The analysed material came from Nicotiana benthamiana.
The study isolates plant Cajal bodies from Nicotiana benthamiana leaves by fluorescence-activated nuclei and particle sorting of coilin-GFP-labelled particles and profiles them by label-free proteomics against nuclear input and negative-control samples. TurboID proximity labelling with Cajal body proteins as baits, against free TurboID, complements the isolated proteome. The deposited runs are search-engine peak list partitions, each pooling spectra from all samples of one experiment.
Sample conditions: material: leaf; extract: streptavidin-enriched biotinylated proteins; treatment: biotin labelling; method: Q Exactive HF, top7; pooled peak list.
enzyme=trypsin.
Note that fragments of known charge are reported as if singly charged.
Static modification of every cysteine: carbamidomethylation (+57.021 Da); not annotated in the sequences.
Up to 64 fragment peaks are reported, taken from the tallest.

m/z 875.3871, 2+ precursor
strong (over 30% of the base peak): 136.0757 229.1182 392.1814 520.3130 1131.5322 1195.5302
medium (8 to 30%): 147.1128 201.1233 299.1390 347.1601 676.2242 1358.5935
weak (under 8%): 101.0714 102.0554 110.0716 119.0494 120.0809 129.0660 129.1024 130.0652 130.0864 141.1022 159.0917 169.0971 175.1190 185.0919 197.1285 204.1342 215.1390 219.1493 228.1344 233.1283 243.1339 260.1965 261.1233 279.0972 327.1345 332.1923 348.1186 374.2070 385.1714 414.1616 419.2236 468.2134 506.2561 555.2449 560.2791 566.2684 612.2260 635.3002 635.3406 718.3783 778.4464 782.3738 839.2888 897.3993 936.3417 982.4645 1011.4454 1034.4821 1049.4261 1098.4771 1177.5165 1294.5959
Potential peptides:
* DLYYPSNDM(ox)DPYLK: 0.99
Chemical formula: C79H112N16O27S | Calculated monoisotopic mass: 1748.7604 Da | Error: -0.4 ppm | Cleavages seen: 11 of 13 | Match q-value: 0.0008 | Measured neutral mass: 1748.760 Da | Residues the ladder does not order: D1-L2, P11-Y12
What each peak is:
- imm. Y, 136.0757
- y10, 1195.5302
- b3, 392.1814
- b2, 229.1182
- y4, 520.3130
- y10-CH4SO, 1131.5322
- a2, 201.1233
- y11, 1358.5935
- internal PSNDM(ox)D, 676.2242
- internal YY-CO, 299.1390
- y1, 147.1128
- y1-H2O, 129.1024
- y9, 1098.4771
- y10-H2O, 1177.5165
- y6, 782.3738
- y11-CH4SO, 1294.5959
- y1-NH3, 130.0864
- y7, 897.3993
- y8, 1011.4454
- internal PS, 185.0919
- y2, 260.1965
- internal YP, 261.1233
- y5, 635.3406
- internal PSND, 414.1616
- internal YP-CO, 233.1283
- internal YY, 327.1345
- internal PYL, 374.2070
- y9-CH4SO, 1034.4821
- y6-CH4SO, 718.3783
- b4, 555.2449